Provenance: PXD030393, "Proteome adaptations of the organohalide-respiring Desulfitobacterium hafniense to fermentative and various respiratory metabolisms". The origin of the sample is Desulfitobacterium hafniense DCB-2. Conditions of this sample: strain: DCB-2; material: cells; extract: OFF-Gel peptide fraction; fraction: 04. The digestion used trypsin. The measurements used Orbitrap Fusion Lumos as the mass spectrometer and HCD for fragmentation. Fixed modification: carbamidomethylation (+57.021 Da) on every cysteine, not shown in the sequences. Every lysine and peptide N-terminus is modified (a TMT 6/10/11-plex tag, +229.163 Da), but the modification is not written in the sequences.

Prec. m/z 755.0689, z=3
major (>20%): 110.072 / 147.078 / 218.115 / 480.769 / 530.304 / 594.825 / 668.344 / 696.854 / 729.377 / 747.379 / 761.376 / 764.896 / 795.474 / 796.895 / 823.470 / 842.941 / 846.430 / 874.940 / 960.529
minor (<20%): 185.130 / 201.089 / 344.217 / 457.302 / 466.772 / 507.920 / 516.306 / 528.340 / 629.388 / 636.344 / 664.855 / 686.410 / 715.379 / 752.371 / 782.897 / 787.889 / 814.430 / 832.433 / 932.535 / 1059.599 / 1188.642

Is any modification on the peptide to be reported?
Yes, this peptide carries oxidation on M10.

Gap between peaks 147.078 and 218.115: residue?
The distance between the peaks is 71.037, which fits the residue mass of alanine (A), 71.037.

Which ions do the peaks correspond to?
147.078 y1
218.115 y2
344.217 b1
457.302 b2
528.340 b3
629.388 b4
686.410 b5
823.470 b6
960.529 b7
480.769 b7++
1059.599 b8
530.304 b8++
1188.642 b9
594.825 b9++
668.344 b10++
696.854 b11++
761.376 b12++
796.895 b13++
846.430 b14++
874.940 b15++
201.089 y2-NH3
752.371 b12-H2O++
787.889 b13-H2O++
795.474 a6
932.535 a7
185.130 int LA
110.072 imm H

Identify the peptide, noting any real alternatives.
{"NLATGHHVEM[Oxidation]GEAVGIIAAQ": "confident, 99%"}

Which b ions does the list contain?
b1, b2, b3, b4, b5, b6, b7, b8, b9, b10, b11, b12, b13, b14 and b15.